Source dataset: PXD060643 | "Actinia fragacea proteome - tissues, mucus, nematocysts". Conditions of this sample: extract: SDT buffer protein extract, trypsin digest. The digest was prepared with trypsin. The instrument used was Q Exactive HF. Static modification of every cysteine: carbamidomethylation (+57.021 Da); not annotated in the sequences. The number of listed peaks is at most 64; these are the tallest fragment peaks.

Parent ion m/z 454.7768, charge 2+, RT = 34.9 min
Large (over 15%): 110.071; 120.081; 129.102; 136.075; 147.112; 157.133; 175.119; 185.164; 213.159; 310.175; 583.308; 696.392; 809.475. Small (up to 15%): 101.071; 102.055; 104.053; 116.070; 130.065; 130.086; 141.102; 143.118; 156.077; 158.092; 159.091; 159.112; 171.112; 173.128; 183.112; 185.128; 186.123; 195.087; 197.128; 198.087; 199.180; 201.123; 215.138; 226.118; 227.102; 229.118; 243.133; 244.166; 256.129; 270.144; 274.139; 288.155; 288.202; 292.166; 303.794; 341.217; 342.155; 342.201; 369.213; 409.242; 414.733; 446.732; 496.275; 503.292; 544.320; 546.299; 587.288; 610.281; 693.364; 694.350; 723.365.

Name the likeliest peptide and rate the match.
VLLSSVYK
Assignment confidence: 0.99

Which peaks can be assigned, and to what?
147.112,y1
310.175,y2
409.242,y3
496.275,y4
583.308,y5
696.392,y6
809.475,y7
213.159,b2
129.102,y1-H2O
130.086,y1-NH3
292.166,y2-H2O
185.164,a2
173.128,int LS-CO
183.112,int LS-H2O
201.123,int LS
256.129,int SSV-H2O
270.144,int LSS-H2O
274.139,int SSV
288.155,int LSS
136.075,imm Y

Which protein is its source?
Probable glycerol kinase (LOC116303129, A0A6P8INL1, Actinia tenebrosa), residues 102 to 109.

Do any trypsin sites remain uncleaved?
There are none.

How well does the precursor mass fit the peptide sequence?
Computed m/z 454.7762, giving +1.3 ppm error.

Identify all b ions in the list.
b2.